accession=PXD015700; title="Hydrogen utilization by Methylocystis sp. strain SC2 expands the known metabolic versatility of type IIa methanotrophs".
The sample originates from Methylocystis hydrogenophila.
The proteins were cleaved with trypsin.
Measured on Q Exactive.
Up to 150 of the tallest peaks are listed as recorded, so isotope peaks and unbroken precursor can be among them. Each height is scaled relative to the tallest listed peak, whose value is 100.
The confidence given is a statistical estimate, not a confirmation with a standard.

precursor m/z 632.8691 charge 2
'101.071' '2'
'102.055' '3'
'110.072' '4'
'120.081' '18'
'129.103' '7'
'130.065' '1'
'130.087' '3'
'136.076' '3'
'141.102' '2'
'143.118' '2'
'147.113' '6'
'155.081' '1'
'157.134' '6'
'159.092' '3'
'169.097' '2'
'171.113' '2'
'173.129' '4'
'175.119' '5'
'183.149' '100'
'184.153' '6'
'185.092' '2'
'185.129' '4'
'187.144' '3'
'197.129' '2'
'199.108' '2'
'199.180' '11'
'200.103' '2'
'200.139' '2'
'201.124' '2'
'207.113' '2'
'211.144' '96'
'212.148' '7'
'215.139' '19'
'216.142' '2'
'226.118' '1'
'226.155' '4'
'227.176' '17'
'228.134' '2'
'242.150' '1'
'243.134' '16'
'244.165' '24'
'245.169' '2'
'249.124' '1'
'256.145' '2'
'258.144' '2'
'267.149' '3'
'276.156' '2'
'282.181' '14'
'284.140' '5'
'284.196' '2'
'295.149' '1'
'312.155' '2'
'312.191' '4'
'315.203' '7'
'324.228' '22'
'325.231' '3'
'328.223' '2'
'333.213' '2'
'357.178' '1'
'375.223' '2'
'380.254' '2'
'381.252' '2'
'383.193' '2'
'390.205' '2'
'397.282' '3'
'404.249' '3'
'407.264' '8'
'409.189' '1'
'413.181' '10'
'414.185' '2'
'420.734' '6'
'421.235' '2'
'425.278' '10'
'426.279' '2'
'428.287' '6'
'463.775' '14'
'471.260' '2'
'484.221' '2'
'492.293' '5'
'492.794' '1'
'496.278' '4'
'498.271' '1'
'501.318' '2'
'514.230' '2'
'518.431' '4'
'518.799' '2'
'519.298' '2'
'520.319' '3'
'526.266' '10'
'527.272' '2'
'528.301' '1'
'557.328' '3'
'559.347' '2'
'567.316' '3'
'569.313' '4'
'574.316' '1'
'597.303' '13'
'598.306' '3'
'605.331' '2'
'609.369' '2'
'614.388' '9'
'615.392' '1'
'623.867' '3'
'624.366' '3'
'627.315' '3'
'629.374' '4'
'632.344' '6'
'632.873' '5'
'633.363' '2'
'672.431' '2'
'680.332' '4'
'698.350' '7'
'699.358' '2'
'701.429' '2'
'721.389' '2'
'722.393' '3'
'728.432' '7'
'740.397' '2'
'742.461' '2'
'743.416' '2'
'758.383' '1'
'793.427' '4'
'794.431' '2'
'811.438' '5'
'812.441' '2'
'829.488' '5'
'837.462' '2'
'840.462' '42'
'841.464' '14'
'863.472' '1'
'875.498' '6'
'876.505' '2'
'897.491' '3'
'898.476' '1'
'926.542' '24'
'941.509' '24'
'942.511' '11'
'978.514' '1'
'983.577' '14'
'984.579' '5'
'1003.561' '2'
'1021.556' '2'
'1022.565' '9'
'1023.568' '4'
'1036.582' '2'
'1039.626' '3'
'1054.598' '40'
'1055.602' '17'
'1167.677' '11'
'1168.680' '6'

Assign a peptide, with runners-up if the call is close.
PLLTPWELAPK
Probability correct: 99%

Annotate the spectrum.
[(147.11, "y1"), (244.17, "y2"), (315.20, "y3"), (428.29, "y4"), (557.33, "y5"), (743.42, "y6"), (840.46, "y7"), (420.73, "y7^2"), (941.51, "y8"), (471.26, "y8^2"), (1054.60, "y9"), (1167.68, "y10"), (211.14, "b2"), (324.23, "b3"), (425.28, "b4"), (129.10, "y1-H2O"), (130.09, "y1-NH3"), (226.16, "y2-H2O"), (1036.58, "y9-H2O"), (518.80, "y9-H2O^2"), (407.26, "b4-H2O"), (1003.56, "b9-H2O"), (183.15, "a2"), (397.28, "a4"), (623.87, "prec-H2O^2"), (632.87, "prec^2"), (141.10, "int. AP-CO"), (157.13, "int. LA-CO"), (169.10, "int. AP"), (171.11, "int. TP-CO"), (185.13, "int. LA"), (187.14, "int. LT-CO"), (197.13, "int. LT-H2O"), (199.11, "int. TP"), (199.18, "int. LL-CO"), (215.14, "int. LT"), (227.18, "int. LL"), (243.13, "int. EL"), (256.15, "int. PW-CO"), (282.18, "int. LAP"), (284.14, "int. PW"), (312.19, "int. LTP"), (328.22, "int. LLT"), (413.18, "int. PWE"), (498.27, "int. LTPW"), (514.23, "int. TPWE"), (526.27, "int. PWEL"), (597.30, "int. PWELA"), (102.06, "imm E"), (159.09, "imm W"), (184.15, "a2 isotope"), (212.15, "b2 isotope"), (216.14, "int. LT isotope"), (245.17, "y2 isotope"), (325.23, "b3 isotope"), (414.19, "int. PWE isotope"), (421.24, "y7^2 isotope"), (426.28, "b4 isotope"), (519.30, "y9-H2O^2 isotope"), (527.27, "int. PWEL isotope"), (598.31, "int. PWELA isotope"), (624.37, "prec-H2O^2 isotope"), (841.46, "y7 isotope"), (942.51, "y8 isotope"), (1055.60, "y9 isotope"), (1168.68, "y10 isotope")]

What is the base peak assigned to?
Peak m/z 183.149 -> a2: the first 2 residues (PL), charge 1+, minus CO.

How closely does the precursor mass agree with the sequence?
The deviation from the calculated m/z of 632.8686 is +0.7 ppm.

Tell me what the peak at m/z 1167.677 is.
m/z 1167.677: y10, the last 10 residues (LLTPWELAPK), charge 1+.